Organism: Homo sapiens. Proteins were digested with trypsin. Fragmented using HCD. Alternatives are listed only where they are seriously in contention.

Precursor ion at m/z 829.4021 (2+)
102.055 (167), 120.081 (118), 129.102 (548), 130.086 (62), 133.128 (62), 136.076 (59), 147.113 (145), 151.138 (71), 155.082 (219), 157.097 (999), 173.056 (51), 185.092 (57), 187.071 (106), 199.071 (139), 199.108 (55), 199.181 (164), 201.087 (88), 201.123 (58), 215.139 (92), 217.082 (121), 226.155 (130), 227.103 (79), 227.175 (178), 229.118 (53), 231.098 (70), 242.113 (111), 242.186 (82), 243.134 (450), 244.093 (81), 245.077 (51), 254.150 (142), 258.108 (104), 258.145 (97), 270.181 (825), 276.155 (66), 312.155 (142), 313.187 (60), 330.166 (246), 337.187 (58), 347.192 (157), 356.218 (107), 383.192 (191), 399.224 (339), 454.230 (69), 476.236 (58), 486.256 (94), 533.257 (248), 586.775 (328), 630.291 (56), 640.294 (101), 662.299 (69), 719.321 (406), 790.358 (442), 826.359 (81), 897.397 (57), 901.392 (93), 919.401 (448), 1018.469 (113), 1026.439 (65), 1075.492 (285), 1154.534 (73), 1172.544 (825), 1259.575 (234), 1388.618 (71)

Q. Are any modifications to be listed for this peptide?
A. Yes, it bears carbamylation on the N-terminus.

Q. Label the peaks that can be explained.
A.
y1	147.11
y2	276.16
y3	347.19
y4	476.24
y5	533.26
y6	662.30
y7	719.32
y8	790.36
y9	919.40
y10	1018.47
y11	1075.49
y12	1172.54
y12++	586.78
y13	1259.58
y13++	630.29
y14	1388.62
b1	157.10
b2	270.18
b3	399.22
b4	486.26
y1-NH3	130.09
y2-H2O	258.15
y3-NH3	330.17
y9-H2O	901.39
y12-H2O	1154.53
a1	129.10
a2	242.19
internal-PG	155.08
internal-SP	185.09
internal-GE	187.07
internal-ES-H2O	199.07
internal-EA	201.09
internal-VE-CO	201.12
internal-LE-CO	215.14
internal-ES	217.08
internal-VE	229.12
internal-SPG	242.11
internal-LE	243.13
internal-GEG	244.09
internal-PGV	254.15
internal-EAG	258.11
internal-PGVE	383.19
internal-PGVEA	454.23
imm. E	102.06

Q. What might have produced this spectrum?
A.
1. [+43.0058]-LLESPGVEAGEGEAEK (confidence 99%)

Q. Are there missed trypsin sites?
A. None were missed.